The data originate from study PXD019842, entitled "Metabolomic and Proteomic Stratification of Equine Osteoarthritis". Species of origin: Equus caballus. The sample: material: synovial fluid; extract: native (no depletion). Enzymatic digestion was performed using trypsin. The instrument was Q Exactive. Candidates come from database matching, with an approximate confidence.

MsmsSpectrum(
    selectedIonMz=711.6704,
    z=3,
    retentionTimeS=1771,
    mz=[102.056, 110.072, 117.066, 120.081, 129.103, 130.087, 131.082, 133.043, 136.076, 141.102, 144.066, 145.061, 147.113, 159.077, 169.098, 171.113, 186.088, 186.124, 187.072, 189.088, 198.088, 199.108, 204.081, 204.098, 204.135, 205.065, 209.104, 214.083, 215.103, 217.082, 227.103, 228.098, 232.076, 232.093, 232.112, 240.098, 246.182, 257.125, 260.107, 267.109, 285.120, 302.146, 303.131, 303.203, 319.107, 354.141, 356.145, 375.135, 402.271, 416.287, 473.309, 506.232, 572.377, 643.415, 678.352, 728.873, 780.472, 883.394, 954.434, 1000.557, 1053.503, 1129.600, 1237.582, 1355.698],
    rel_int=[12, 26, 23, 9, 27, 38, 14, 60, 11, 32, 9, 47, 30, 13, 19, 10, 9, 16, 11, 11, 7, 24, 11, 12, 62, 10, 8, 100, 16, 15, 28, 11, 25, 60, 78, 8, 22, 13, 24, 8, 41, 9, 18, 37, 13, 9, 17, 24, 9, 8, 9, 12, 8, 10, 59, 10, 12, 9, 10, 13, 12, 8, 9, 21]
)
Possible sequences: unidentified
Observed mass: 2131.989 Da